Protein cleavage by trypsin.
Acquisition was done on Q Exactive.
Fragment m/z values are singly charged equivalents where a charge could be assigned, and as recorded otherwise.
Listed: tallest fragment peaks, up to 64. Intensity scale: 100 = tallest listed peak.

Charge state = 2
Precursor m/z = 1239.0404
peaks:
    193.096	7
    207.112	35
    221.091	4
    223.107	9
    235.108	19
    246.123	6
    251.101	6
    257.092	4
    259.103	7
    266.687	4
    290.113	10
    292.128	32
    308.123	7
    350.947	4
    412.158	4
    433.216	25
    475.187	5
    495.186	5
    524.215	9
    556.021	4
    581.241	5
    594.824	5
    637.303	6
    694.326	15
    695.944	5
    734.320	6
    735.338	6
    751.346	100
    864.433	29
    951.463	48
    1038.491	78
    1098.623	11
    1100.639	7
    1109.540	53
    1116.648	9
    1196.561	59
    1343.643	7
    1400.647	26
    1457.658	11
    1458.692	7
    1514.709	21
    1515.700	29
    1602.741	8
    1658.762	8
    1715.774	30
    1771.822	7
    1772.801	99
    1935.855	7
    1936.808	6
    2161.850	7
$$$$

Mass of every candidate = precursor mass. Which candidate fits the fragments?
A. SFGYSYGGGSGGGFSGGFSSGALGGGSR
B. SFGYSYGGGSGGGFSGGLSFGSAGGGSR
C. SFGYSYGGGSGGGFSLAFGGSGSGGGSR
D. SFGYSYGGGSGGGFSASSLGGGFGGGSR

D
b and y ions matched: 13 for A, 13 for B, 13 for C and 19 for D.

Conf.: 99%
Peaks accounted for:
433.216,y5
637.303,y7
694.326,y8
751.346,y9
864.433,y10
951.463,y11
1038.491,y12
1109.540,y13
1196.561,y14
1343.643,y15
1400.647,y16
1457.658,y17
1514.709,y18
1658.762,y20
1715.774,y21
1772.801,y22
1935.855,y23
235.108,b2
292.128,b3
734.320,y9-NH3
524.215,b5-H2O
207.112,a2
193.096,internal GY-CO
221.091,internal GY
223.107,internal YS-CO
251.101,internal YS
259.103,internal GGGS
290.113,internal GYS-H2O
308.123,internal GYS
1515.700,y18 isotope